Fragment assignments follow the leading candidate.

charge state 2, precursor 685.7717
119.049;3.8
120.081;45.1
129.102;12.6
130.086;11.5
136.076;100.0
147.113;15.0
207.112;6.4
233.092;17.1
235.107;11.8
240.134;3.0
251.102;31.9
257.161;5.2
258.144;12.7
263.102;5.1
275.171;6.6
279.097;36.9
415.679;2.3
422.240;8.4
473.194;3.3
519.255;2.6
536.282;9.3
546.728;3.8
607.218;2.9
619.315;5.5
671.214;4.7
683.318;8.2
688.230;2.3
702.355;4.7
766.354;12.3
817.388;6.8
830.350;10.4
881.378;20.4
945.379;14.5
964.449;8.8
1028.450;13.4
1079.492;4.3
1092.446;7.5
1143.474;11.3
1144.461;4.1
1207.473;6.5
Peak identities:
147.11 y1
275.17 y2
422.24 y3
536.28 y4
683.32 y5
830.35 y6
415.68 y6++
945.38 y7
473.19 y7++
1092.45 y8
546.73 y8++
1207.47 y9
279.10 b2
688.23 b5
129.10 y1-H2O
130.09 y1-NH3
257.16 y2-H2O
258.14 y2-NH3
519.26 y4-NH3
619.32 y5-CH4SO
766.35 y6-CH4SO
881.38 y7-CH4SO
1028.45 y8-CH4SO
1143.47 y9-CH4SO
251.10 a2
235.11 int. DF-CO
263.10 int. DF
120.08 imm. F
136.08 imm. Y
Possible identities:
#1 YDFDM[Oxidation]M[Oxidation]NFQK, probability 0.99
Formula: C60H83N13O20S2 | Precursor mass error: -2.2 ppm | Intensity explained: 87% | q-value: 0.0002 | Measured neutral mass: 1369.529 Da

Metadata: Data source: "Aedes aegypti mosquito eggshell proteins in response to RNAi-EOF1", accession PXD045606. Sampled organism(s): Aedes aegypti aegypti. The enzyme used for digestion was trypsin. Note that the instrument was Q Exactive Plus.